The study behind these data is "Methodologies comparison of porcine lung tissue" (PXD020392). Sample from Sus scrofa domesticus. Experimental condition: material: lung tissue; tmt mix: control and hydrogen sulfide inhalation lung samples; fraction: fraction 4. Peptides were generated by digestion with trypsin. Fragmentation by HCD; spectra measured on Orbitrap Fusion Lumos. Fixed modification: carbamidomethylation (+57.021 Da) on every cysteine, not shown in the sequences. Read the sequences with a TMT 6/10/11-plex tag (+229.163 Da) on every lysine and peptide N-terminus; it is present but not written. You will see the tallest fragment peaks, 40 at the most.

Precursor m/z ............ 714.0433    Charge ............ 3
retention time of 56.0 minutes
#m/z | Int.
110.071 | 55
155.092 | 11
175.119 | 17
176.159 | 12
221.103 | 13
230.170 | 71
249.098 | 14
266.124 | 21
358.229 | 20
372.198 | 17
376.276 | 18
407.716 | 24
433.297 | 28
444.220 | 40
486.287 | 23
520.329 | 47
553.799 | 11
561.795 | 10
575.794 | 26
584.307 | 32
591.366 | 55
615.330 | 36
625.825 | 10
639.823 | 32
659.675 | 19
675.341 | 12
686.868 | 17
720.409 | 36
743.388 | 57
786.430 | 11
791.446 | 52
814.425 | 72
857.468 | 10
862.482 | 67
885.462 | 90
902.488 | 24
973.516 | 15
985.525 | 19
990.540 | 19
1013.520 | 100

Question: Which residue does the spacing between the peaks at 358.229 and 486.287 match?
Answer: The gap comes to 128.058. The residue that fits is glutamine (Q), residue mass 128.059.

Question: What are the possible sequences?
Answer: QQEQAAQHQAAEASGK
P(correct): 99%
Other candidates: none in contention

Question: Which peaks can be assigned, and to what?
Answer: 1013.52 = b7, 885.46 = b6, 814.43 = b5, 230.17 = intact tag, 862.48 = y7, 743.39 = b4, 591.37 = y4, 110.07 = immonium H, 791.45 = y6, 520.33 = y3, 720.41 = y5, 615.33 = b3, 639.82 = b9++, 433.30 = y2, 575.79 = b8++, 486.29 = b2, 266.12 = internal-QH, 358.23 = b1, 985.53 = a7, 990.54 = y8, 376.28 = y1, 973.52 = y8-NH3, 675.34 = b10++, 786.43 = a5, 857.47 = a6

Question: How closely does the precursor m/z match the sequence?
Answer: Theoretical m/z 714.0431; mass error +0.3 ppm.

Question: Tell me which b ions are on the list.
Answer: b1, b2, b3, b4, b5, b6, b7, b8, b9 and b10.

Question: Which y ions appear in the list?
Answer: y1, y2, y3, y4, y5, y6, y7 and y8.

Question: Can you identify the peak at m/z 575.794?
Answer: The ion b8++ gives the peak at m/z 575.794; it corresponds to the first 8 residues (QQEQAAQH), charge 2+.